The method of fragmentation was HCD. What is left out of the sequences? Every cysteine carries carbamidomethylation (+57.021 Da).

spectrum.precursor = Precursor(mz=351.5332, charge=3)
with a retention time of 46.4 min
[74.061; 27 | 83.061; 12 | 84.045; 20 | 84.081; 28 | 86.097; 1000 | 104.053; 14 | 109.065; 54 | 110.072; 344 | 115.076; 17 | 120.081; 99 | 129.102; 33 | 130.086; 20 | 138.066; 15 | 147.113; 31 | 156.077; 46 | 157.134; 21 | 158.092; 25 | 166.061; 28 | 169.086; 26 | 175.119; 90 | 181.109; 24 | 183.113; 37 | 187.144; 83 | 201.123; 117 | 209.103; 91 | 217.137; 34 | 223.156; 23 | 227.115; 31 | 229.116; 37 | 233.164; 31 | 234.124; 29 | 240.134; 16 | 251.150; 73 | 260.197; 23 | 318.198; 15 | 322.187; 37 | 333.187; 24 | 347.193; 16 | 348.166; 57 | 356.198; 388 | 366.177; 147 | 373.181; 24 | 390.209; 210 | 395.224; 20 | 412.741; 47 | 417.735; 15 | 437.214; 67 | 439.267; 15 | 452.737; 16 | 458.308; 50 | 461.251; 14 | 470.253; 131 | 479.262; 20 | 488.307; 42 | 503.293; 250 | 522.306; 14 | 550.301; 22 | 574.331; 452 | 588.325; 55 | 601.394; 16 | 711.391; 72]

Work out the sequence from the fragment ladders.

The precursor, m/z 351.5332 with charge state 3+, has neutral mass 1051.578 Da.

y series, read from the C-terminus, beginning at water plus a proton (19.018):
y1 175.119: +156.101 = R
y3 333.187: +158.068 = a gap, perhaps A + S, or G + T
y4 390.209: +57.022 = G
y5 503.293: +113.084 = L/I
y6 574.331: +71.038 = A
y7 711.391: +137.060 = H
Gap from the last y ion to MH+: 341.19 = an unread stretch

Take a proton (1.007) as the start and read the b series from the N-terminus:
b2 229.116: +228.109 = a gap, perhaps D + L/I, or E + V, or M + P
b4 479.262: +250.146 = a gap, perhaps H + L/I
b5 550.301: +71.039 = A

The complement of y 711.391 lies 113.09 from b 229.116: L/I

That gives [228.109]LHALG[158.068]R; these steps do not settle the rest. L stands for leucine or isoleucine, which have the same mass.

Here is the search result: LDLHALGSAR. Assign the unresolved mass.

228.109 = LD (calculated 228.111)
158.068 = SA (calculated 158.069)
The whole peptide comes to 1051.577 Da, against 1051.578 measured.

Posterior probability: 0.99
Peak annotations: immonium L/I = 86.097, immonium H = 110.072, y1-NH3 = 158.092, y1 = 175.119, internal HA-CO = 181.109, a2 = 201.123, internal HA = 209.103, internal LH-CO = 223.156, b2 = 229.116, b4++ = 240.134, internal LH = 251.150, internal LHA = 322.187, y3 = 333.187, y7-H2O++ = 347.193, y7++ = 356.198, internal DLH = 366.177, y4-NH3 = 373.181, y4 = 390.209, y8++ = 412.741, internal DLHA = 437.214, b4-H2O = 461.251, y9++ = 470.253, b4 = 479.262, y5 = 503.293, a5 = 522.306, b5 = 550.301, y6 = 574.331, y7 = 711.391